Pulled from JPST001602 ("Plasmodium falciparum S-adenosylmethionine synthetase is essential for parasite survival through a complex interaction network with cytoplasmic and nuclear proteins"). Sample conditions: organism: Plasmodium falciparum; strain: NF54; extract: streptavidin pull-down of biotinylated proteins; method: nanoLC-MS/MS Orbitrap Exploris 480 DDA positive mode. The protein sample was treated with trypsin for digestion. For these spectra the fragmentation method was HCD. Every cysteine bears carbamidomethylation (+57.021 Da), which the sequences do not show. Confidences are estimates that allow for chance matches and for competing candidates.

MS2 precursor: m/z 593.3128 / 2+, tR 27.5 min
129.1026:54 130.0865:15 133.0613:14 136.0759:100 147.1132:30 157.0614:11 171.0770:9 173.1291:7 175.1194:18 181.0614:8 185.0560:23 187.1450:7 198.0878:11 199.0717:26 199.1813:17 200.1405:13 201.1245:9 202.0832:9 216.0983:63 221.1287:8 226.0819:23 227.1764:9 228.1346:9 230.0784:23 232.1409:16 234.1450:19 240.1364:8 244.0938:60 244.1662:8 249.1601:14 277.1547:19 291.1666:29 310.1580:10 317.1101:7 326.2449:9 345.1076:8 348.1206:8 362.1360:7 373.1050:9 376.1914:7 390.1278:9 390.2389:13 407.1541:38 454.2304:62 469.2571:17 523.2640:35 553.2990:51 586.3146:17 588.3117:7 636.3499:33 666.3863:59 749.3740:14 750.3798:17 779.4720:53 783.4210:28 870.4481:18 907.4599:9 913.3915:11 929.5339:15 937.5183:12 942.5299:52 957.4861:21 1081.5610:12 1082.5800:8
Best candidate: NEYLIVYGSK
ID confidence: firm
Close rivals: none in contention
Mods: none
Theoretical neutral mass: 1184.6077 Da
Explained intensity: 57%
Cleavages seen: 8 of 9
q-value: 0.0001
Observed mass: 1184.611 Da
Peak labels: {"y1": 147.1132, "y2": 234.1450, "y3": 291.1666, "y4": 454.2304, "y5": 553.2990, "y5(2+)": 277.1547, "y6": 666.3863, "y7": 779.4720, "y7(2+)": 390.2389, "y8": 942.5299, "b2": 244.0938, "b3": 407.1541, "y1-18": 129.1026, "y1-17": 130.0865, "b2-18": 226.0819, "b3-17": 390.1278, "a2": 216.0983, "LI-28 internal": 199.1813, "LI internal": 227.1764, "LIV internal": 326.2449, "imm. Y": 136.0759}
Probable second peptide in the scan: DNSSFIFSNR [z=2] - y1 175.1194, b2 230.0784, b3 317.1101, y4 523.2640, y5 636.3499, y6 783.4210, y7 870.4481, y8 957.4861